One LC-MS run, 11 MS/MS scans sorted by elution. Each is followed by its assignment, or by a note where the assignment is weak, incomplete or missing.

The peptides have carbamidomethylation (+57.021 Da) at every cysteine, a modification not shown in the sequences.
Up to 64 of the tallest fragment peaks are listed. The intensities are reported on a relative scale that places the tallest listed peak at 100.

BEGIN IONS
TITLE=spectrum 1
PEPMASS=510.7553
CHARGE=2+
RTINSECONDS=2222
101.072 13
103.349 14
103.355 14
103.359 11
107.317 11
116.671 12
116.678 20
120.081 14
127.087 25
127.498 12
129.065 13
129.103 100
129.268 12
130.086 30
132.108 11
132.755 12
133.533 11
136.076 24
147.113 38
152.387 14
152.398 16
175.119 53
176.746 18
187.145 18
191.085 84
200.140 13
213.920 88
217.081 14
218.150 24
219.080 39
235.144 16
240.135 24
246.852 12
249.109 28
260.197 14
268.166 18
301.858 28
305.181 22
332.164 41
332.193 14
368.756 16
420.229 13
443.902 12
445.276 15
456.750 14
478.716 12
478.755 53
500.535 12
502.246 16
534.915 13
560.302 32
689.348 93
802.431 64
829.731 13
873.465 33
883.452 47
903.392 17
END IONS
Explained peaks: y1 +K 147.11, y2 +A 218.15, y3 +N 332.19, y4 +L 445.28, y5 +D 560.30, y6 +E 689.35, y7 +I 802.43, y8 +A 873.47, b2 +M(+15.99)A 219.08, b3 +I 332.16, y1-H2O 129.10, y1-NH3 130.09, y2-H2O 200.14, b3-CH4SO 268.17, a2 191.09, parent-CH4SO++ 478.76, parent-NH3++ 502.25
Top candidate: M(+15.99)AIEDLNAK 0.50 / M(+15.99)AIEDINAK 0.50
Leucine and isoleucine cannot be told apart here.
Measured neutral mass: 1019.496 Da

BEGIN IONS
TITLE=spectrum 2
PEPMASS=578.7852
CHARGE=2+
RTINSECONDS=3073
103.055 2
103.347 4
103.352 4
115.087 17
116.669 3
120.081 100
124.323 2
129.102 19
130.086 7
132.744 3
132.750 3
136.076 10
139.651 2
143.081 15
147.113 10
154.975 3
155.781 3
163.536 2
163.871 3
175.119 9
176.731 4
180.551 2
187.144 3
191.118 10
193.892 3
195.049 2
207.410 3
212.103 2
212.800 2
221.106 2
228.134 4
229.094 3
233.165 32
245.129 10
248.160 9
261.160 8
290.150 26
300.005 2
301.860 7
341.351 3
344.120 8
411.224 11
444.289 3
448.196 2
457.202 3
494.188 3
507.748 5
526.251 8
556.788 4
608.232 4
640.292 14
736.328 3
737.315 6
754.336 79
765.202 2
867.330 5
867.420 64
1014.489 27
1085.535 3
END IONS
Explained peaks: y1 +K 147.11, y2 +T 248.16, y3 +Y 411.22, y4 +D 526.25, y5 +N 640.29, y6 +N 754.34, y7 +L 867.42, y8 +F 1014.49, y8++ 507.75, y9 +A 1085.54, b2 +AA 143.08, b3 +F 290.15, y1-H2O 129.10, y1-NH3 130.09, y6-H2O 736.33, y6-NH3 737.32, a2 115.09, int. LN 228.13, int. NN 229.09, int. FL-CO 233.17, int. FL 261.16, int. NND 344.12, int. LNND 457.20, int. NDYT 494.19, immonium F 120.08, immonium Y 136.08
Top candidate: AAFLNNDYTK 0.99
Modifications: none
Explained intensity: 80%
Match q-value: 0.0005
Measured neutral mass: 1155.556 Da

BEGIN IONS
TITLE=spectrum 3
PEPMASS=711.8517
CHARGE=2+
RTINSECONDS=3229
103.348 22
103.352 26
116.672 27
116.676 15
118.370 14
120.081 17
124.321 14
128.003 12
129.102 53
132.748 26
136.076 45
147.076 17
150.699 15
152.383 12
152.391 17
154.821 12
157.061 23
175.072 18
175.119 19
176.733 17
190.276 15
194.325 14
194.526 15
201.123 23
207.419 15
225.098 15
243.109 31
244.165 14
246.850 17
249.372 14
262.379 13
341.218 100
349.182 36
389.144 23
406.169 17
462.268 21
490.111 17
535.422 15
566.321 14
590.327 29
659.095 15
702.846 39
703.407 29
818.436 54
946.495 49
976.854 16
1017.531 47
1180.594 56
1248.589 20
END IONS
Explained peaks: y1 +R 175.12, y3 +SS 349.18, y4 +I 462.27, y5 +Q 590.33, y6 +L 703.41, y7 +D 818.44, y8 +Q 946.50, y9 +A 1017.53, y10 +Y 1180.59, b2 +QN 243.11, b3 +Y 406.17, b11 1248.59, b2-H2O 225.10, b3-NH3 389.14, parent-H2O++ 702.85, int. SS-CO 147.08, int. SS-H2O 157.06, int. SS 175.07, int. IS 201.12, immonium Y 136.08
Top candidate: QNYAQDLQISSR 0.99
Modifications: none
Explained intensity: 51%
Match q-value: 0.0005
Measured neutral mass: 1421.689 Da

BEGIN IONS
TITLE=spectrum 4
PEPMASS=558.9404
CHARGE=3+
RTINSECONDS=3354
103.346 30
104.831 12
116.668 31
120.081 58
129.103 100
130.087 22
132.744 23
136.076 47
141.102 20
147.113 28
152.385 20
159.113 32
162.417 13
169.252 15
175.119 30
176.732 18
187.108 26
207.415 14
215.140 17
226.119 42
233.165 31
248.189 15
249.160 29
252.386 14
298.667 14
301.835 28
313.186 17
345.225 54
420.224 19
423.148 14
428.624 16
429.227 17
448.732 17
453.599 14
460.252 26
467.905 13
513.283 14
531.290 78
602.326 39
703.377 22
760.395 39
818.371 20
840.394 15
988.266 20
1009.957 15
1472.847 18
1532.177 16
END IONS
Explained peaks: y1 +R 175.12, y3 +GL 345.23, y4 +D 460.25, y5 +A 531.29, y6 +A 602.33, y7 +T 703.38, y8 +G 760.40, y9++ +P 429.23, b8 818.37, y5-H2O 513.28, y9-H2O++ 420.22, y10-H2O++ 448.73, a2 141.10, immonium Y 136.08
Top candidate: APQVSYDGPGTAADGLR 0.99
Modifications: none
Explained intensity: 36%
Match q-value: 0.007
Measured neutral mass: 1673.799 Da

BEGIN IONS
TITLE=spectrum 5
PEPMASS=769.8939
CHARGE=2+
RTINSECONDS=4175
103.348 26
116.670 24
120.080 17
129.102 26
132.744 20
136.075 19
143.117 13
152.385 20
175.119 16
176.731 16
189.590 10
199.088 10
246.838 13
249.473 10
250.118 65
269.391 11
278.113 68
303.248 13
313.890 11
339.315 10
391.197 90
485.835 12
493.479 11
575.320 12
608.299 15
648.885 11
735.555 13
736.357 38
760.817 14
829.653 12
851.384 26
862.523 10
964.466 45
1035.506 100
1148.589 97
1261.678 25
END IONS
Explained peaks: y1 +R 175.12, y6 608.30, y7 +Q 736.36, y8 +D 851.38, y9 +L 964.47, y10 +A 1035.51, y11 +I 1148.59, y12 +I 1261.68, b2 +NY 278.11, b3 +I 391.20, b5 +IA 575.32, a2 250.12, immonium Y 136.08
Top candidate: NYIIALDQGTTSSR 0.99
Modifications: none
Explained intensity: 65%
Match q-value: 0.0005
Measured neutral mass: 1537.773 Da

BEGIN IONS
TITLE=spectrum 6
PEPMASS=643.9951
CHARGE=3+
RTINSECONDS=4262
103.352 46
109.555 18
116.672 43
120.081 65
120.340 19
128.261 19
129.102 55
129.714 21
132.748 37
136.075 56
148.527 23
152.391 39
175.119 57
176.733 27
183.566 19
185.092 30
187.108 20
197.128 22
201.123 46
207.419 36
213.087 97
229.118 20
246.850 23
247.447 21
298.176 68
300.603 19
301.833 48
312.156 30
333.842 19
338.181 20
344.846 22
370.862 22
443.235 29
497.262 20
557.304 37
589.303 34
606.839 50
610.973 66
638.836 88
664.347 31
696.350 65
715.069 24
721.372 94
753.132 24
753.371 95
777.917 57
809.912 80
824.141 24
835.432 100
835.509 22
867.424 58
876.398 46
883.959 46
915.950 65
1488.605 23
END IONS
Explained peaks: y1 +R 175.12, y10++ 589.30, y11++ +V 638.84, y12++ +D 696.35, y14++ +IN 809.91, y15++ +D 867.42, y16++ +P 915.95, y16+++ 610.97, b2 +VP 197.13, b3 +D 312.16, b7 753.37, y10-CH4SO++ 557.30, y11-CH4SO++ 606.84, y12-CH4SO++ 664.35, y14-CH4SO++ 777.92, y15-CH4SO++ 835.43, y16-CH4SO++ 883.96
Top candidate: VPDINDVGLM(+15.99)EDRATLR 0.90
Modifications: oxidation on M10
Explained intensity: 43%
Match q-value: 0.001
Measured neutral mass: 1928.963 Da

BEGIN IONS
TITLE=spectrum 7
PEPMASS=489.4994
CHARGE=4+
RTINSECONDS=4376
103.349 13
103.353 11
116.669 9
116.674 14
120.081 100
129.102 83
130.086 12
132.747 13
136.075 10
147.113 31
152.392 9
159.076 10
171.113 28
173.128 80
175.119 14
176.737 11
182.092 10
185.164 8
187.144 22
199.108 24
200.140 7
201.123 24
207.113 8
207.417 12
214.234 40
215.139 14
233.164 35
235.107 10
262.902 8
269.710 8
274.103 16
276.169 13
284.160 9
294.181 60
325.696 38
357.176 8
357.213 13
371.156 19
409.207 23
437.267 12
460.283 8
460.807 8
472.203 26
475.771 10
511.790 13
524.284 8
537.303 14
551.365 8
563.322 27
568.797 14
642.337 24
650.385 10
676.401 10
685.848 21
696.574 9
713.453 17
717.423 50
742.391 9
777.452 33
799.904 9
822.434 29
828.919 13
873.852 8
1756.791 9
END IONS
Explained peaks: y1 +K 147.11, y2 +F 294.18, y3 +D 409.21, y4 +K 537.30, y5 +L 650.39, y5++ 325.70, y7 +GD 822.43, y8++ +K 475.77, y10++ +DA 568.80, y11++ +F 642.34, y12++ +S 685.85, y13++ +L 742.39, y14++ +D 799.90, b2 +TP 199.11, b4 +TG 357.18, b5 +D 472.20, y1-H2O 129.10, y1-NH3 130.09, y2-H2O 276.17, a2 171.11, int. TGD 274.10, int. DLK 357.21, int. PTGD 371.16, immonium F 120.08
Top candidate: TPTGDLSFDAKGDLKDFK 0.99
Modifications: none
Explained intensity: 50%
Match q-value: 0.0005
Measured neutral mass: 1953.968 Da

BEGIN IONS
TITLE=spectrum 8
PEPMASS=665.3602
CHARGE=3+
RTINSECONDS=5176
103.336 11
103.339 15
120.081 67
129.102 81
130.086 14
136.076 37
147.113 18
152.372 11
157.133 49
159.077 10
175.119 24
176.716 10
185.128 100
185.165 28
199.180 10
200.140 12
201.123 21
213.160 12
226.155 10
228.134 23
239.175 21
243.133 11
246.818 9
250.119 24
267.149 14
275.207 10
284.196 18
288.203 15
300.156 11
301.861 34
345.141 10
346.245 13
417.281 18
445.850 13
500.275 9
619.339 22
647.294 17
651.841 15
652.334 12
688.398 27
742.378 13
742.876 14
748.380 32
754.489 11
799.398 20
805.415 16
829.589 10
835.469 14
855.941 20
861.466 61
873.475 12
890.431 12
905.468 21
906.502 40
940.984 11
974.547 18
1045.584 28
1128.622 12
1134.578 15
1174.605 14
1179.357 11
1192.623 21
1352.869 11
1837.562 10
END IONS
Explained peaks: y1 +K 147.11, y2 +K 275.21, y3 +A 346.25, y4 +A 417.28, y6 +SD 619.34, y7 +E 748.38, y8 +L 861.47, y9 +L 974.55, y10 +A 1045.58, y11 +M(+15.99) 1192.62, y13++ +YQ 742.38, y14++ +N 799.40, y15++ +L 855.94, y16++ +V 905.47, y17++ +A 940.98, b2 +IA 185.13, b3 +V 284.20, y1-H2O 129.10, y1-NH3 130.09, y11-CH4SO 1128.62, y11-H2O 1174.61, y12-H2O++ 651.84, y12-NH3++ 652.33, y16-CH4SO++ 873.48, a2 157.13, int. VL-CO 185.17, int. AK 200.14, int. VL 213.16, int. LN 228.13, int. LE 243.13, int. SDAA 345.14, immonium Y 136.08, y13++ 13C 742.88
Top candidate: IAVLNYQM(+15.99)ALLESDAAKK 0.99
Modifications: oxidation on M8
Explained intensity: 60%
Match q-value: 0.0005
Measured neutral mass: 1993.059 Da

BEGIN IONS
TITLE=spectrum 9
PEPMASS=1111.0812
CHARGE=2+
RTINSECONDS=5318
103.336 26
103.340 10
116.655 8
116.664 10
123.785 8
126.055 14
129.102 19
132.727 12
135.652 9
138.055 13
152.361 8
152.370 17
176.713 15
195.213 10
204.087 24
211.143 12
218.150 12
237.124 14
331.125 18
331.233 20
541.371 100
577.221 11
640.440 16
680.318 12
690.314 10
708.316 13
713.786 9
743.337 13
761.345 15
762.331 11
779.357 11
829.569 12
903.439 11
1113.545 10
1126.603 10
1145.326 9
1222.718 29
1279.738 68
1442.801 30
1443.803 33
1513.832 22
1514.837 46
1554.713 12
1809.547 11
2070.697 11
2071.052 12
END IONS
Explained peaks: y2 +AK 218.15, y3 +L 331.23, y5 +PL 541.37, y6 +V 640.44, y12 1222.72, y13 +G 1279.74, y14 +Y 1442.80, y15 +A 1513.83, b6 708.32, b7 +A 779.36, y1-H2O 129.10, b5-H2O 577.22, b6-H2O 690.31, b7-H2O 761.35, b7-NH3 762.33, a2 237.12, int. PL 211.14, int. SEN 331.13, y14 13C 1443.80
Top candidate: TYSENIAYGPANTQAVPLLAK 0.90
Modifications: none
Explained intensity: 56%
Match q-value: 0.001
Measured neutral mass: 2220.148 Da

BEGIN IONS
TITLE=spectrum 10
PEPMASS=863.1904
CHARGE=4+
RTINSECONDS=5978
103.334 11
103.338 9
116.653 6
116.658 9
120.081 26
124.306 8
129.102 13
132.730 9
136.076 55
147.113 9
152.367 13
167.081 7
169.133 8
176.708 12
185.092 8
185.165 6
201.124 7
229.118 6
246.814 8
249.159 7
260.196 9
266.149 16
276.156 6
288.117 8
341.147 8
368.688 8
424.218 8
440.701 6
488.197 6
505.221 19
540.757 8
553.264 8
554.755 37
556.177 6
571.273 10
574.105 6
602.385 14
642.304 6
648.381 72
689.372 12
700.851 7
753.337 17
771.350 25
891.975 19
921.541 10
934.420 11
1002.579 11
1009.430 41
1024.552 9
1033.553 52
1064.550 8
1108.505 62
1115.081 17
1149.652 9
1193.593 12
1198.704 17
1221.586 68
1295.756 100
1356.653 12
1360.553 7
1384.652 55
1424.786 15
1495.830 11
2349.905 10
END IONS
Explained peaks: y1 +K 147.11, y2 +E 276.16, y5 +KVV 602.39, y9 1002.58, y11 +PV 1198.70, y12 +P 1295.76, y12++ 648.38, y13 +E 1424.79, y14 +A 1495.83, y17++ +SAE 891.98, y20++ +PSV 1033.55, y20+++ 689.37, y21++ +Y 1115.08, b7++ 440.70, b8 +E 1009.43, b8++ 505.22, b9 +V 1108.51, b9++ 554.76, b10 +I 1221.59, b11 +Y 1384.65, y1-H2O 129.10, y20-H2O++ 1024.55, a10 1193.59, a11 1356.65, int. PS-H2O 167.08, int. PS 185.09, int. EV-CO 201.12, int. EV 229.12, int. SAE 288.12, int. PSVSAE 571.27, immonium F 120.08, immonium Y 136.08
Top candidate: EFGRDQFEVIYPSVSAEAEPPVSVVDKVVEK 0.90
Modifications: none
Explained intensity: 73%
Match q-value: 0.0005
Measured neutral mass: 3448.732 Da

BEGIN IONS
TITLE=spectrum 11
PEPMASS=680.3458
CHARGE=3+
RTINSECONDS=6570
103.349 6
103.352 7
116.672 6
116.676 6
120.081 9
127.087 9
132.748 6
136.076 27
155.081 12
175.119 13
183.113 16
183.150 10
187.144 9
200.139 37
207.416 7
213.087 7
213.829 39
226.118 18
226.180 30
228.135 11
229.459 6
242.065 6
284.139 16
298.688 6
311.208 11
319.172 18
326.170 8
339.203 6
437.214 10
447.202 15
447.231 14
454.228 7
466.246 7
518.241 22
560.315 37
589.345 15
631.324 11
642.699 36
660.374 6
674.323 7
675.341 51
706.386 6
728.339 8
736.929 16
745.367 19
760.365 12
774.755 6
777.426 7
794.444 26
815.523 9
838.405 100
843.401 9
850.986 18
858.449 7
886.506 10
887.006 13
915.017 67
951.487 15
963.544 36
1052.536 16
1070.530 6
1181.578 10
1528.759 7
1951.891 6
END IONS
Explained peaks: y1 +R 175.12, y3 +SG 319.17, y4 +Q 447.23, y5 +L 560.32, y6 +D 675.34, y7 +Y 838.41, y8 +L 951.49, y9 +T 1052.54, y10 +E 1181.58, y13 +YAL 1528.76, b2 +QV 228.14, b5 +PWY 674.32, b6 +A 745.37, b7 +L 858.45, b6-NH3 728.34, b9-H2O 1070.53, a2 200.14, int. PWY 447.20, int. PWYA 518.24, int. PWYAL 631.32, int. PWYALE 760.37, immonium Y 136.08
Top candidate: QVPWYALETLYDLQSGR 0.99
Modifications: none
Explained intensity: 45%
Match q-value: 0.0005
Measured neutral mass: 2038.016 Da

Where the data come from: The peptides result from digestion with trypsin. Instrument of acquisition: Q Exactive HF.